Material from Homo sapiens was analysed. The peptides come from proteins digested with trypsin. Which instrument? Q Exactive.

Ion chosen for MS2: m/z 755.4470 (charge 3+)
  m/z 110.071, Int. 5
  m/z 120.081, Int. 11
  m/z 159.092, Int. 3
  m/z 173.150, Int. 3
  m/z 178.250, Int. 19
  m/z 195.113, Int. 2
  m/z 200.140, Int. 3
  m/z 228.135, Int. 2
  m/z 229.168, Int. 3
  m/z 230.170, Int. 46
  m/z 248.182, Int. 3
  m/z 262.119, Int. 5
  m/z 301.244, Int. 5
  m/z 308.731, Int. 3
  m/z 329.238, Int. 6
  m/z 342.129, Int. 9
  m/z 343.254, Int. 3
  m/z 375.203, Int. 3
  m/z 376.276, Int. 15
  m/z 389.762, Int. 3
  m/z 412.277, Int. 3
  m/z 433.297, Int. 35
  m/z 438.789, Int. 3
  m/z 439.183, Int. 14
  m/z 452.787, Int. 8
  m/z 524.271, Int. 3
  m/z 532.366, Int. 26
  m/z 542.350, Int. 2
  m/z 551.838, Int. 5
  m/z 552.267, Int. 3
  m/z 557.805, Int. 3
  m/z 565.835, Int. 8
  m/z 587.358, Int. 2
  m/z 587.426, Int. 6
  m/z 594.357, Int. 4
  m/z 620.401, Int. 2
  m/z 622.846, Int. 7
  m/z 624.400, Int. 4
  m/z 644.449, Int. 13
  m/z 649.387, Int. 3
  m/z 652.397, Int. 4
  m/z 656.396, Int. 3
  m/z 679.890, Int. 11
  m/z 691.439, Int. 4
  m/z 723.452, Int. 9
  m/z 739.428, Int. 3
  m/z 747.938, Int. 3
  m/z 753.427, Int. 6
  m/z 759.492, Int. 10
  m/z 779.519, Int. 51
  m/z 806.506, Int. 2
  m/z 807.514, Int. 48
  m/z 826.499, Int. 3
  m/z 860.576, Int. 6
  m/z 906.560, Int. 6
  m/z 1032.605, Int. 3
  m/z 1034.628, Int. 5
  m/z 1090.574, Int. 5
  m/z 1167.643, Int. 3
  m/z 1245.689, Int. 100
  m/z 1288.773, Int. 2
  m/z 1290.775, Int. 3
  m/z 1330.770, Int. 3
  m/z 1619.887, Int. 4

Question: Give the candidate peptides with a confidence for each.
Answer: [TMT6plex]-K[TMT6plex]GYPPEDIFNLVGK[TMT6plex], probability 0.99

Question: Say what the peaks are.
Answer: 376.276 = y1+, 433.297 = y2+, 532.366 = y3+, 759.492 = y5+, 906.560 = y6+, 587.426 = b1+, 644.449 = b2+, 807.514 = b3+, 452.787 = b4++, 565.835 = b6++, 1245.689 = b7+, 679.890 = b8++, 753.427 = b9++, 1619.887 = b10+, 779.519 = a3+, 195.113 = int PP, 200.140 = int NL-CO, 228.135 = int NL, 262.119 = int FN, 342.129 = int PED, 375.203 = int IFN, 439.183 = int PPED, 552.267 = int PPEDI, 120.081 = imm(F), 230.170 = whole tag

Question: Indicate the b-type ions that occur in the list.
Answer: b1, b2, b3, b4, b6, b7, b8, b9 and b10.

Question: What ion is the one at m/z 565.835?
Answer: For m/z 565.835, the assignment is b6++: the first 6 residues (KGYPPE), charge 2+.

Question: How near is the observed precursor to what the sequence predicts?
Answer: The calculated m/z equals 755.4468; accordingly, the error equals +0.3 ppm.

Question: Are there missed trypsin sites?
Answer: Yes, 1; the enzyme did not cut after K1.